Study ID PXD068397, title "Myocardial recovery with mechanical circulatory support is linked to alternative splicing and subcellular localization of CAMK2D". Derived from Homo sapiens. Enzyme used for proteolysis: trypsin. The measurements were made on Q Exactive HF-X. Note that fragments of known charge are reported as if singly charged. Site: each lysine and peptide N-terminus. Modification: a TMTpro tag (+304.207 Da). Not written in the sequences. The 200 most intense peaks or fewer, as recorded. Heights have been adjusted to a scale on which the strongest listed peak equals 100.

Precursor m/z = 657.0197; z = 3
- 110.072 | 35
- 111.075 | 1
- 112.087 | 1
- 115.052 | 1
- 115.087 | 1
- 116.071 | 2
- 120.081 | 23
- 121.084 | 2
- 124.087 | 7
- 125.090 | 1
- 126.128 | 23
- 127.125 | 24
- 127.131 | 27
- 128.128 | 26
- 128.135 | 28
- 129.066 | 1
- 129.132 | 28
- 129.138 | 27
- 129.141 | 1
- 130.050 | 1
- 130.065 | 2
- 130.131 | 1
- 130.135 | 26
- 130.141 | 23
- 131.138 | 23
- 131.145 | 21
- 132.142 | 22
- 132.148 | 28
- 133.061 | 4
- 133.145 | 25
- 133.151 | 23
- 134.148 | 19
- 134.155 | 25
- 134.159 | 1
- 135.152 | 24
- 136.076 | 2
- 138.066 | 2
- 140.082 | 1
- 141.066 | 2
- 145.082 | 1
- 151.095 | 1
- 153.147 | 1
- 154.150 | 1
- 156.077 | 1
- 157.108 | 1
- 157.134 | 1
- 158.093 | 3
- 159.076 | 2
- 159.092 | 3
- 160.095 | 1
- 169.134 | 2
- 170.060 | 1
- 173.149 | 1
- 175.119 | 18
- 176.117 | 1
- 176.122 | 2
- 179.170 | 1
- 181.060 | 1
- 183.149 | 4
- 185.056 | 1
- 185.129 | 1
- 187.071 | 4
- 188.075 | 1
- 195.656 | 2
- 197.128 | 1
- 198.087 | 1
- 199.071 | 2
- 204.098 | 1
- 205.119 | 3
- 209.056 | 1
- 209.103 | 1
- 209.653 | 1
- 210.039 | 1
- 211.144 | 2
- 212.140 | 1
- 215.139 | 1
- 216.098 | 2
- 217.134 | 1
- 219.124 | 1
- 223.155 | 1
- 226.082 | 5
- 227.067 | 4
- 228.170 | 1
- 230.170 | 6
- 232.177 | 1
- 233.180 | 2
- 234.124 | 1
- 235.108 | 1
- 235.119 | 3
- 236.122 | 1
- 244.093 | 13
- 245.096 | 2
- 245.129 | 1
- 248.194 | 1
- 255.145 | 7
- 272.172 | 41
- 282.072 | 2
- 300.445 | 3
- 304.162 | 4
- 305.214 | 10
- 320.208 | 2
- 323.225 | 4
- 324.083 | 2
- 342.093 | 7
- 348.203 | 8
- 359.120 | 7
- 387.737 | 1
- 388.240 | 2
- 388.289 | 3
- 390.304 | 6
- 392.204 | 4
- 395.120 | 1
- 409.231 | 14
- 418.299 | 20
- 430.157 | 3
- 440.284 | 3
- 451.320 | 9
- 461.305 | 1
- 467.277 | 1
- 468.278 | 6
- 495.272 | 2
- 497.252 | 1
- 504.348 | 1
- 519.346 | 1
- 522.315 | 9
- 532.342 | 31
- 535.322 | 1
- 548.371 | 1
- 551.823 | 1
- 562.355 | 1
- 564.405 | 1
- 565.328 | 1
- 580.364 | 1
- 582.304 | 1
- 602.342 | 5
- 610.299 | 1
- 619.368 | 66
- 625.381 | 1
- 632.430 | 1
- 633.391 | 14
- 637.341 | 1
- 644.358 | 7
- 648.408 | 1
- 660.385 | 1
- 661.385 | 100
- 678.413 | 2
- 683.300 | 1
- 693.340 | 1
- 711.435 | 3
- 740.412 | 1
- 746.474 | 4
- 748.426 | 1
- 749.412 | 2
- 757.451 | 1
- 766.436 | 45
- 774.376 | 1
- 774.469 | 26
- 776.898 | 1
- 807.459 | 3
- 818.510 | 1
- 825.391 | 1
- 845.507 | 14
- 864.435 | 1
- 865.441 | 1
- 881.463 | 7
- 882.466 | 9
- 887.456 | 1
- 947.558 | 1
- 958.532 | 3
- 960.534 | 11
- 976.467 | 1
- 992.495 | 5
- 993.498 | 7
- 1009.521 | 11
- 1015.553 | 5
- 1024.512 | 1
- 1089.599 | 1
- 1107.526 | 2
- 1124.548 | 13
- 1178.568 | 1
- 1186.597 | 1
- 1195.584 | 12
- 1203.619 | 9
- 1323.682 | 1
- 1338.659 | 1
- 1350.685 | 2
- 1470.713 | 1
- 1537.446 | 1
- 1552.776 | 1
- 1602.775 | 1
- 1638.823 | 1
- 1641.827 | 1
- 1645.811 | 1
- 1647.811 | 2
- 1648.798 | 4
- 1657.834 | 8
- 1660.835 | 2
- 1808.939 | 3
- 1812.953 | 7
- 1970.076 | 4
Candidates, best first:
1. LNELADQDFPLHPR (confidence 99%)
Modified residues: only the fixed ones | Chemical formula: C82[13C]7H138N22[15N]2O26 | Matched intensity: 84% | Protein: Tripartite motif-containing protein 2 (TRIM2, Q9C040) | Taxon: Homo sapiens | Neutral mass: 1968.037 Da
Explained peaks: 110.07 (imm H); 111.08 (imm H M+1); 112.09 (imm R-NH3); 120.08 (imm F); 121.08 (imm F M+1); 126.13 (tag reporter); 127.13 (tag reporter); 127.13 (tag reporter); 128.13 (tag reporter); 128.14 (tag reporter); 129.13 (tag reporter); 129.14 (tag reporter); 129.14 (tag reporter); 130.13 (tag reporter); 130.14 (tag reporter); 130.14 (tag reporter); 131.14 (tag reporter); 131.15 (tag reporter); 132.14 (tag reporter); 132.15 (tag reporter); 133.15 (tag reporter); 133.15 (tag reporter); 134.15 (tag reporter); 134.16 (tag reporter); 134.16 (tag reporter); 135.15 (tag reporter); 157.11 (y1-H2O); 157.13 (internal-LA-CO); 158.09 (y1-NH3); 159.08 (internal-AD-CO); 175.12 (y1); 176.12 (y1 M+1); 183.15 (internal-PL-CO); 185.13 (internal-LA); 187.07 (internal-AD); 188.08 (internal-AD M+1); 205.12 (y3^2); 211.14 (internal-PL); 216.10 (internal-NE-CO); 217.13 (internal-FP-CO); 226.08 (internal-NE-H2O); 235.12 (internal-HP); 236.12 (internal-HP M+1); 244.09 (internal-NE); 245.10 (internal-NE M+1); 245.13 (internal-FP); 255.15 (y2-NH3); 272.17 (y2); 305.21 (intact tag); 348.20 (internal-PLH); 359.12 (internal-DQD); 390.30 (a1); 392.20 (y3-NH3); 409.23 (y3); 418.30 (b1); 430.16 (internal-ADQD); 495.27 (internal-FPLH); 504.35 (a2); 522.32 (y4); 532.34 (b2); 602.34 (y5-NH3); 619.37 (y5); 633.39 (a3); 644.36 (b3-NH3); 661.39 (b3); 746.47 (a4); 749.41 (y6-NH3); 766.44 (y6); 774.47 (b4); 845.51 (b5); 864.44 (y7-NH3); 881.46 (y7); 960.53 (b6); 992.50 (y8-NH3); 1009.52 (y8); 1107.53 (y9-NH3); 1124.55 (y9); 1178.57 (y10-NH3); 1186.60 (b8-NH3); 1195.58 (y10); 1203.62 (b8); 1350.69 (b9)